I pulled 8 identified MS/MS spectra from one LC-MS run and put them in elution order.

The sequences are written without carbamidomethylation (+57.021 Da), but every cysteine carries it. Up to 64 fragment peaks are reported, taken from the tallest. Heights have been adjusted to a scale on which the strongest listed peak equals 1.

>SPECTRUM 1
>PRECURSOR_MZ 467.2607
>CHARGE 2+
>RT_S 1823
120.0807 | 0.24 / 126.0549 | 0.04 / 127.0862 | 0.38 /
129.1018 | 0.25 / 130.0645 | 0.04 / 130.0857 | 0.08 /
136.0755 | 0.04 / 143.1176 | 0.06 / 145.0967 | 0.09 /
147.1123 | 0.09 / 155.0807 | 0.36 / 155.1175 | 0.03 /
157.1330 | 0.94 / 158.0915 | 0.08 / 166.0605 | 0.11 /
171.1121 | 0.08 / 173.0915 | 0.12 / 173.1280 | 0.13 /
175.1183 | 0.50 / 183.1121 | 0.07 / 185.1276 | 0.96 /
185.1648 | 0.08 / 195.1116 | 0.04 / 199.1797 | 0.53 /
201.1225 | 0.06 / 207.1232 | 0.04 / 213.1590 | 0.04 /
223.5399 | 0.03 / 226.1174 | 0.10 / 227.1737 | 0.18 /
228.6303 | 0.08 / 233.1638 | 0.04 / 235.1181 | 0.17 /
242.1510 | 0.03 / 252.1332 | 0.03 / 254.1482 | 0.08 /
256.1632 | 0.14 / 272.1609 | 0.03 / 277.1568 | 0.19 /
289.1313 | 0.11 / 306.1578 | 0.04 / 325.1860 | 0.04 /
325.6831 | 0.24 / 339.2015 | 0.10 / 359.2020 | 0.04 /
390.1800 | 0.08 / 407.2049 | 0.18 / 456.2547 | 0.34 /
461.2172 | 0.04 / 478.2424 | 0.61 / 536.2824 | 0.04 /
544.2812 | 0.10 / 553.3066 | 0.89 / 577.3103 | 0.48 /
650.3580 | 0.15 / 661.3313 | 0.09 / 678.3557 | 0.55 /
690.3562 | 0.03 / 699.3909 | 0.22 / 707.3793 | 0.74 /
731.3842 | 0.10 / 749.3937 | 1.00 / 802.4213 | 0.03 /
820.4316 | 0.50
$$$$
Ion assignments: 175.12 y1 | 306.16 y2 | 407.20 y3 | 478.24 y4 | 577.31 y5 | 678.36 y6 | 749.39 y7 | 820.43 y8 | 185.13 b2 | 256.16 b3 | 158.09 y1-NH3 | 289.13 y2-NH3 | 390.18 y3-NH3 | 461.22 y4-NH3 | 661.33 y6-NH3 | 731.38 y7-H2O | 802.42 y8-H2O | 339.20 b4-H2O | 157.13 a2 | 143.12 VA-CO internal | 145.10 AT-CO internal | 155.08 AT-H2O internal | 171.11 VA internal | 173.09 AT internal | 173.13 TV-CO internal | 183.11 TV-H2O internal | 201.12 TV internal | 254.15 ATV-H2O internal | 272.16 ATV internal
Possible sequences: {"LAATVATMR": 0.99}
Chemical formula: C39H72N12O12S | Intensity explained: 57% | Organism: Mus musculus | Order not shown by the fragments: none

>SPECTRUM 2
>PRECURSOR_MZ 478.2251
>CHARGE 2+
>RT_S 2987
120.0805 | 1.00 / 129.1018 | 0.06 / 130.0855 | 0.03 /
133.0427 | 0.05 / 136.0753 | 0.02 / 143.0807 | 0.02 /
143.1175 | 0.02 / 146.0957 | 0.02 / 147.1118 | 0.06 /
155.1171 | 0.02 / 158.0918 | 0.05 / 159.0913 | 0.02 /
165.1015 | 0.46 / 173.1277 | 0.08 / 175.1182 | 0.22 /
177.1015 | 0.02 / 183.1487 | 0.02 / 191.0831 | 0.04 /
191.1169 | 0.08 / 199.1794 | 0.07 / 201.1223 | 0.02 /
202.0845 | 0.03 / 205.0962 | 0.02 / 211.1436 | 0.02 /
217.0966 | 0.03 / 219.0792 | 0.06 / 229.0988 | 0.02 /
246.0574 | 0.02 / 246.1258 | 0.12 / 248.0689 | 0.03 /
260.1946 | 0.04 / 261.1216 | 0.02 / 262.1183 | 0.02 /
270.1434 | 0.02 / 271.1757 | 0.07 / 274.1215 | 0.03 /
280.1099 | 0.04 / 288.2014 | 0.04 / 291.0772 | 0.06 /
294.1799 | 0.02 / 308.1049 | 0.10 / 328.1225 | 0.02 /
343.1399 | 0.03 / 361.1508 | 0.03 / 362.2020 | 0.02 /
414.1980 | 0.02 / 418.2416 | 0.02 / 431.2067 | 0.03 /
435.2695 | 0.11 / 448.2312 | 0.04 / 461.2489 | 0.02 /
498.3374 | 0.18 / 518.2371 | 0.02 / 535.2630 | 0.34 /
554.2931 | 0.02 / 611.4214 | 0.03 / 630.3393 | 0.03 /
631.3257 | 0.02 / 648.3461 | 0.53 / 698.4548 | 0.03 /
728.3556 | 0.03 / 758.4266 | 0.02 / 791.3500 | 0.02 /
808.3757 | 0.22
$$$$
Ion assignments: 175.12 y1 | 288.20 y2 | 448.23 y3 | 535.26 y4 | 648.35 y5 | 808.38 y6 | 308.10 b2 | 158.09 y1-NH3 | 271.18 y2-NH3 | 431.21 y3-NH3 | 518.24 y4-NH3 | 630.34 y5-H2O | 631.33 y5-NH3 | 791.35 y6-NH3 | 280.11 a2 | 173.13 LS-CO internal | 201.12 LS internal | 246.13 CL-CO internal | 248.07 SC internal | 274.12 CL internal | 343.14 CLS-H2O internal | 361.15 CLS internal | 120.08 Imm-F | 133.04 Imm-C(cam)
Possible sequences: {"FCLSCIR": 0.99}
Chemical formula: C40H66N12O11S2 | Intensity explained: 63% | Organism: Mus musculus | Order not shown by the fragments: none

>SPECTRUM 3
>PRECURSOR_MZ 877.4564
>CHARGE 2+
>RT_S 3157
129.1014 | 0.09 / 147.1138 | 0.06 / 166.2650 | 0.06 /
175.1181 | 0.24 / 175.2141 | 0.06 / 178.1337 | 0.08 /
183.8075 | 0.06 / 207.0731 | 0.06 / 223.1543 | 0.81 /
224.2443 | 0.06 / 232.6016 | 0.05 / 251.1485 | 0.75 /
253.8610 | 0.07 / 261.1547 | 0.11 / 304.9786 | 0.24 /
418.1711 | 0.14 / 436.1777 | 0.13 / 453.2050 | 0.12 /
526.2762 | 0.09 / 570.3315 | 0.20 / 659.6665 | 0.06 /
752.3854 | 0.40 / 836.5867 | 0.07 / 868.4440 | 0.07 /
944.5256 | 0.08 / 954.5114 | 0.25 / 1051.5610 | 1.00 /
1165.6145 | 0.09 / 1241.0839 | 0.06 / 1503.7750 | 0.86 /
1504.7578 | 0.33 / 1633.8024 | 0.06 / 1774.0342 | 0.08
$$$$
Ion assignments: 175.12 y1 | 570.33 y6 | 954.51 y9 | 1051.56 y10 | 1165.61 y11 | 1503.78 y15 | 752.39 y15^2 | 251.15 b2 | 223.15 a2 | 868.44 precursor-H2O^2 | 453.21 PGPSN internal
Possible sequences: {"HLPGPSNPPWTPVGAAR": 0.90}
Chemical formula: C80H120N24O21 | Intensity explained: 69% | Organism: Mus musculus | Order not shown by the fragments: H1-L2, P3-S6, P9-T11, P12-A16

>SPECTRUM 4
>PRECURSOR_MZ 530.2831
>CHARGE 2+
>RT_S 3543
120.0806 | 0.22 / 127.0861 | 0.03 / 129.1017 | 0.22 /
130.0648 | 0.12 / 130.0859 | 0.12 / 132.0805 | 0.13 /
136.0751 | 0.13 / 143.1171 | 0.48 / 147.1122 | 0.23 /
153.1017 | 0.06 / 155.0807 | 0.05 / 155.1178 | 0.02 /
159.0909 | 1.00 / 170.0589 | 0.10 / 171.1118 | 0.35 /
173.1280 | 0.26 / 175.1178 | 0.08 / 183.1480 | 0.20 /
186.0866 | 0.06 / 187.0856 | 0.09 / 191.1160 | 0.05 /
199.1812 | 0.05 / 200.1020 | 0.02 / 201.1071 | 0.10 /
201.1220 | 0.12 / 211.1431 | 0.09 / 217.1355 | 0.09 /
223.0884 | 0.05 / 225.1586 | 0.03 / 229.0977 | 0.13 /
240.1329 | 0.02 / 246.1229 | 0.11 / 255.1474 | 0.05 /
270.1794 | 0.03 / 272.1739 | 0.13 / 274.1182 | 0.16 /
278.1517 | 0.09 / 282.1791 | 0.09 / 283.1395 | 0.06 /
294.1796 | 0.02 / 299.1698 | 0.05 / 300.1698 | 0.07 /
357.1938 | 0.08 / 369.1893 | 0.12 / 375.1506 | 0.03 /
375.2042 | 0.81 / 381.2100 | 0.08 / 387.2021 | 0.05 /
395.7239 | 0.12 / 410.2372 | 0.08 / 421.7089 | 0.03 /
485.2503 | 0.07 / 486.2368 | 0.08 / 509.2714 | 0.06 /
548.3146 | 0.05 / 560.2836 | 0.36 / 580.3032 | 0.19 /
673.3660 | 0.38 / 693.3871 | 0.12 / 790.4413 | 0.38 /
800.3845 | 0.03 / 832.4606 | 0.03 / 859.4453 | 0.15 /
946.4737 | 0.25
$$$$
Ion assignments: 147.11 y1 | 278.15 y2 | 375.20 y3 | 560.28 y5 | 673.37 y6 | 859.45 y7 | 946.47 y8 | 201.12 b2 | 387.20 b3 | 129.10 y1-H2O | 130.09 y1-NH3 | 357.19 y3-H2O | 485.25 y4-H2O | 486.24 y4-NH3 | 421.71 y7-NH3^2 | 369.19 b3-H2O | 173.13 a2 | 143.12 LG-CO internal | 171.11 LG internal | 186.09 GQ internal | 229.10 PM internal | 246.12 SW-CO internal | 272.17 WL-CO internal | 274.12 SW internal | 283.14 GQP internal | 299.17 LGQ internal | 300.17 WL internal | 159.09 Imm-W
Possible sequences: {"ISWLGQPMK": 0.99}
Chemical formula: C49H78N12O12S | Intensity explained: 66% | Organism: Mus musculus | Order not shown by the fragments: G5-Q6

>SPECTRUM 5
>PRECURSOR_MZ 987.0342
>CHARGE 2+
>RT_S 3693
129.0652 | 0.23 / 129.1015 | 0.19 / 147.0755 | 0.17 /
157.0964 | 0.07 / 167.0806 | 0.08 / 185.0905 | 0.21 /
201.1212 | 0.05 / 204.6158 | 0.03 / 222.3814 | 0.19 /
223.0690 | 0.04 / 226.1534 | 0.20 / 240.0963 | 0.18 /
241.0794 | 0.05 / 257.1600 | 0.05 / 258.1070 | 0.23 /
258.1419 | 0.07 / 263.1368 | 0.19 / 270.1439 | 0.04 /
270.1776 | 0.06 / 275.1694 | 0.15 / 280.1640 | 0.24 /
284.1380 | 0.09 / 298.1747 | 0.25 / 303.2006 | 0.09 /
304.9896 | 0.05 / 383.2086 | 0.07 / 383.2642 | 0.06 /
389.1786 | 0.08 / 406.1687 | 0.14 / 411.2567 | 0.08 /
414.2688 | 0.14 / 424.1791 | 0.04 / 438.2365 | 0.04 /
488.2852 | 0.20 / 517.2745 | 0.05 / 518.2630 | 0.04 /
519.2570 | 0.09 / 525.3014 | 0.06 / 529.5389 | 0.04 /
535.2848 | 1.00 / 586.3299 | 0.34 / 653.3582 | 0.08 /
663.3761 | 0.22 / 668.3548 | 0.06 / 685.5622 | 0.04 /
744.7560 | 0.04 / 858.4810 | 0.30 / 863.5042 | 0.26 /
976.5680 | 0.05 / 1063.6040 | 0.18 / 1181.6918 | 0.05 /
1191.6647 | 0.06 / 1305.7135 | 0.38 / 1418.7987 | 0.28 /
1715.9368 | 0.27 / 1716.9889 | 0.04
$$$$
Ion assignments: 275.17 y2 | 438.24 y3 | 535.28 y4 | 663.38 y5 | 863.50 y7 | 976.57 y8 | 1063.60 y9 | 1191.66 y10 | 1305.71 y11 | 653.36 y11^2 | 1418.80 y12 | 1715.94 y15 | 858.48 y15^2 | 258.11 b2 | 668.35 b6 | 129.10 y1-H2O | 257.16 y2-H2O | 258.14 y2-NH3 | 517.27 y4-H2O | 518.26 y4-NH3 | 240.10 b2-H2O | 241.08 b2-NH3 | 424.18 b4-H2O | 157.10 PS-CO internal | 167.08 PS-H2O internal | 185.09 PS internal | 201.12 SL internal | 226.15 KP internal | 280.16 PSL-H2O internal | 298.17 PSL internal | 389.18 PYQ internal | 411.26 PSLL internal | 525.30 PSLLN internal
Possible sequences: {"EQPSLLNQSLSLKPYQK": 0.99}
Chemical formula: C88H145N23O28 | Intensity explained: 70% | Organism: Mus musculus | Order not shown by the fragments: E1-Q2, P3-L5, S11-L12, Q16-K17

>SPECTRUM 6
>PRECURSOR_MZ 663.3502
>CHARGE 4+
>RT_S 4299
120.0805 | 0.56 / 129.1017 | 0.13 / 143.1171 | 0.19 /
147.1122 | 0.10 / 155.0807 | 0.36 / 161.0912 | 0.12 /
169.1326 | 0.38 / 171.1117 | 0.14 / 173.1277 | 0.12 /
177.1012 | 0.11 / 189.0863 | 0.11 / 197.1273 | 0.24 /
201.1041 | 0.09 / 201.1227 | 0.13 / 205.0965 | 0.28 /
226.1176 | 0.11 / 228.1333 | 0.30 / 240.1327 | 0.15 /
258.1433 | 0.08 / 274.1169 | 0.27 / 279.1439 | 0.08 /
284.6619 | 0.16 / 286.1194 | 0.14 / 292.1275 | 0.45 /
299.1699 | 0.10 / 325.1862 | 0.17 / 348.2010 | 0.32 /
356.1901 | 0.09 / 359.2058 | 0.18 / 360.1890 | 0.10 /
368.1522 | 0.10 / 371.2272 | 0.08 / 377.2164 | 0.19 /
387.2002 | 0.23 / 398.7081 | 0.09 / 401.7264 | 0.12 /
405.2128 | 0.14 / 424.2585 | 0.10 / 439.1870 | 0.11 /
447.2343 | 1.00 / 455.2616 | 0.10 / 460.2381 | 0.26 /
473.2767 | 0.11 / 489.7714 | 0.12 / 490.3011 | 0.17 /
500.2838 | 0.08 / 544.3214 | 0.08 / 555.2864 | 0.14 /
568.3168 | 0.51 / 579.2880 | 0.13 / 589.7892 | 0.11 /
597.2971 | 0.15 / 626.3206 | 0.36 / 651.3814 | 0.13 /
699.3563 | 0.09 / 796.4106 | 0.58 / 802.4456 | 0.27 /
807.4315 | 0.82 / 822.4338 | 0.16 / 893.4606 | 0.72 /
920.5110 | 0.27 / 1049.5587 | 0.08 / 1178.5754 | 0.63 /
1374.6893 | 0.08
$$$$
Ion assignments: 568.32 y5 | 284.66 y5^2 | 699.36 y6 | 796.41 y7 | 398.71 y7^2 | 893.46 y8 | 447.23 y8^2 | 1178.58 y11 | 589.79 y11^2 | 1374.69 y13 | 171.11 b2 | 299.17 b3 | 356.19 b4 | 555.29 b7 | 626.32 b8 | 822.43 b10 | 1049.56 b13 | 143.12 a2 | 228.13 VGA internal | 240.13 AAP internal | 286.12 PGM internal | 325.19 VQP internal | 579.29 PVPGMP internal
Possible sequences: {"AVQGGAAAPVVGAVQPVPGMPPMPQAPR": 0.90}
Chemical formula: C117H192N34O32S2 | Intensity explained: 43% | Organism: Mus musculus | Order not shown by the fragments: A1-V2, G5-A7, P9-V10, V11-A13, V14-Q15, P16-V17, P18-M20, P24-R28

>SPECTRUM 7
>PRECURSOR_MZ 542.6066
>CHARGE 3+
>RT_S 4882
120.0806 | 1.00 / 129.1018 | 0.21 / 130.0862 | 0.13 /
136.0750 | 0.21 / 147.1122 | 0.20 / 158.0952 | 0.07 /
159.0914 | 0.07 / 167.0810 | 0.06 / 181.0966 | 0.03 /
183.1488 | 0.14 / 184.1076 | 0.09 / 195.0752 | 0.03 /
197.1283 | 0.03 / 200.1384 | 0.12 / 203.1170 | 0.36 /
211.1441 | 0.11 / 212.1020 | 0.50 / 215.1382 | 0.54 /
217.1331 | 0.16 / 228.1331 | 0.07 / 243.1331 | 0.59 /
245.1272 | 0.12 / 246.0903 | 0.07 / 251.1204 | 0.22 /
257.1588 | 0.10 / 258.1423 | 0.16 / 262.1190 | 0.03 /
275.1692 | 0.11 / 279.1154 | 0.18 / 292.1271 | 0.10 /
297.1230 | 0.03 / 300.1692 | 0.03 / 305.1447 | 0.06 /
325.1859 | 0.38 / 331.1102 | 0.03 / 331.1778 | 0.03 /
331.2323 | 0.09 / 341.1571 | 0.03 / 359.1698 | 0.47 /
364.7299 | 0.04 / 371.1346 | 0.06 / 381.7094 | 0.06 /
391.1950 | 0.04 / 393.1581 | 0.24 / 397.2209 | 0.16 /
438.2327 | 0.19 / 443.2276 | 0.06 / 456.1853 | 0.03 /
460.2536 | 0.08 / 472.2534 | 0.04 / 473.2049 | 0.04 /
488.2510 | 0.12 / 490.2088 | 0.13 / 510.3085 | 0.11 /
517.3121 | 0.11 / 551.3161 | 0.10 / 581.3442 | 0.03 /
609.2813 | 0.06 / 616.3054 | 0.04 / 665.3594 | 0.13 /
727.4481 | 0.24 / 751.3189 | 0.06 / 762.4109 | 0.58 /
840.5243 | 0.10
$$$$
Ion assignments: 147.11 y1 | 275.17 y2 | 438.23 y3 | 551.32 y4 | 665.36 y5 | 762.41 y6 | 381.71 y6^2 | 279.12 b2 | 393.16 b3 | 490.21 b4 | 751.32 b6 | 129.10 y1-H2O | 130.09 y1-NH3 | 257.16 y2-H2O | 258.14 y2-NH3 | 251.12 a2 | 325.19 NLP internal | 359.17 NPF internal | 391.20 NLY internal | 472.25 PFNL internal | 488.25 PNLY internal | 616.31 PNLYQ internal | 120.08 Imm-F | 136.08 Imm-Y
Possible sequences: {"FMNPFNLPNLYQK": 0.99}
Chemical formula: C77H112N18O19S | Intensity explained: 52% | Organism: Mus musculus | Order not shown by the fragments: F1-M2, F5-N6

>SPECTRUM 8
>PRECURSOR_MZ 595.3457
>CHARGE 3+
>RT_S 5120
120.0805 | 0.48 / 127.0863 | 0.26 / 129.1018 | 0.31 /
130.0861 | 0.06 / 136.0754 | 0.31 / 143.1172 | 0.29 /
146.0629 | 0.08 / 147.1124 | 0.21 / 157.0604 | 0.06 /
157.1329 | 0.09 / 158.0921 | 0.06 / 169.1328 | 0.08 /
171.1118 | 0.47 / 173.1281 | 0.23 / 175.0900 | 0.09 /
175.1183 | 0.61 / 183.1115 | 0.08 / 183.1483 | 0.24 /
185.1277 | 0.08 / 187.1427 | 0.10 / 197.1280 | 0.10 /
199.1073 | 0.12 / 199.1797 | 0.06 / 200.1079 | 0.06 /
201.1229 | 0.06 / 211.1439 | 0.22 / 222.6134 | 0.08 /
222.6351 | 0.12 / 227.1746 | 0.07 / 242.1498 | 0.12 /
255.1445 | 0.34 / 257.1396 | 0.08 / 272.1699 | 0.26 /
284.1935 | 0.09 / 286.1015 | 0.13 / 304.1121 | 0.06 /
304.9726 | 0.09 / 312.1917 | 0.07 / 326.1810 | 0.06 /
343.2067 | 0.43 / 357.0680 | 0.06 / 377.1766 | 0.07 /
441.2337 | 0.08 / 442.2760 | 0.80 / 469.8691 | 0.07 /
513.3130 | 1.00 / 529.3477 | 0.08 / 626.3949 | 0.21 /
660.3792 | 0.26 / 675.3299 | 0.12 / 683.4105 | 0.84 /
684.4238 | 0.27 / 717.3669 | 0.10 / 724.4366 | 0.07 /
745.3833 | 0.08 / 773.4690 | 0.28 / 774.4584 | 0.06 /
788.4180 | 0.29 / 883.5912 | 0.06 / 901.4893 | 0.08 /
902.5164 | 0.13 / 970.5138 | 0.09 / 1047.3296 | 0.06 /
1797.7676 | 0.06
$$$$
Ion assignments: 175.12 y1 | 272.17 y2 | 343.21 y3 | 442.28 y4 | 513.31 y5 | 626.39 y6 | 683.41 y7 | 211.14 b2 | 788.42 b7 | 901.49 b8 | 158.09 y1-NH3 | 255.14 y2-NH3 | 326.18 y3-NH3 | 970.51 b9-H2O | 183.15 a2 | 143.12 LG-CO internal | 157.13 AL-CO internal | 171.11 LG internal | 173.13 LS-CO internal | 183.11 LS-H2O internal | 185.13 AL internal | 201.12 LS internal | 242.15 GLA internal | 284.19 LGL internal | 312.19 PIT internal | 441.23 PITE internal | 675.33 PITEYA internal | 136.08 Imm-Y
Possible sequences: {"LPITEYALSLGLAVAPR": 0.99}
Chemical formula: C83H138N20O23 | Intensity explained: 63% | Organism: Mus musculus | Order not shown by the fragments: L1-P2, I3-A7, S9-L10

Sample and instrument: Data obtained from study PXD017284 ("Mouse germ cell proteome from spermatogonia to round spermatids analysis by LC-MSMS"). The sample was sourced from Mus musculus. Recorded for this sample: material: male germ cells; fraction: fraction 5. The proteins underwent trypsin digestion. The fragmentation method was HCD, and the measurements were made on Q Exactive HF.